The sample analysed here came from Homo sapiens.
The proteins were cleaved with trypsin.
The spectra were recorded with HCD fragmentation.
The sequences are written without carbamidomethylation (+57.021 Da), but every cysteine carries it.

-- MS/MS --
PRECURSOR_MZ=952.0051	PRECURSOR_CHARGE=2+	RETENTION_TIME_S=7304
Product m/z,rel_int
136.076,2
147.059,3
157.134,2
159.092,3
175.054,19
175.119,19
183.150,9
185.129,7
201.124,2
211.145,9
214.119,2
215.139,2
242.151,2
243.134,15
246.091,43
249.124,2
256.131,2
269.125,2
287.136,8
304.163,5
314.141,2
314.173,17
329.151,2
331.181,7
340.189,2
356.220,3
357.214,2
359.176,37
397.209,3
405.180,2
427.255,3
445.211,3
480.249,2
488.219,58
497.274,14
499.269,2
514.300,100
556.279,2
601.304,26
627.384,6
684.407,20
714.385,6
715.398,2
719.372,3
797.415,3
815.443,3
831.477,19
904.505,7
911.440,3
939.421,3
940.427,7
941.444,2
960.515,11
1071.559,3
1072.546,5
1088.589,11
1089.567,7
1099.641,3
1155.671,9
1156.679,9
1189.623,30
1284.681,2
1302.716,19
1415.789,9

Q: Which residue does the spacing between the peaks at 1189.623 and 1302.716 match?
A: The match is leucine or isoleucine (L/I): gap 113.093, residue mass 113.084.

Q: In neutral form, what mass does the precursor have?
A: 1901.996 Da, where the mass equals 2 times (m/z − 1.00728).

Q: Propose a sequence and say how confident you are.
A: [Carbamyl]-MALELLTQEFGIPIER
Probability correct: 99%

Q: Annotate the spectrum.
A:
175.12 y1+ +R
304.16 y2+ +E
514.30 y4+ +PI
627.38 y5+ +I
684.41 y6+ +G
831.48 y7+ +F
960.52 y8+ +E
1088.59 y9+ +Q
1189.62 y10+ +T
1302.72 y11+ +L
1415.79 y12+ +L
175.05 b1+ +[Carbamyl]-M
246.09 b2+ +A
359.18 b3+ +L
488.22 b4+ +E
601.30 b5+ +L
714.39 b6+ +L
815.44 b7+ +T
1072.55 b9+ +QE
287.14 y2-NH3+
497.27 y4-NH3+
1071.56 y9-NH3+
147.06 a1+
331.18 a3+
157.13 int. AL-CO
183.15 int. IP-CO
185.13 int. AL
211.15 int. IP
215.14 int. LT
243.13 int. LE
314.17 int. ALE
340.19 int. PIE
356.22 int. LEL
405.18 int. QEF
427.26 int. ALEL

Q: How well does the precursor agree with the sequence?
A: Theoretical m/z 952.0033; mass error +1.9 ppm.

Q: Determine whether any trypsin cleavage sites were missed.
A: No site was missed.

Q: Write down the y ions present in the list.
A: y1, y2, y4, y5, y6, y7, y8, y9, y10, y11 and y12.

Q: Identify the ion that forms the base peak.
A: For m/z 514.300, the assignment is y4+: the last 4 residues (PIER), charge 1+.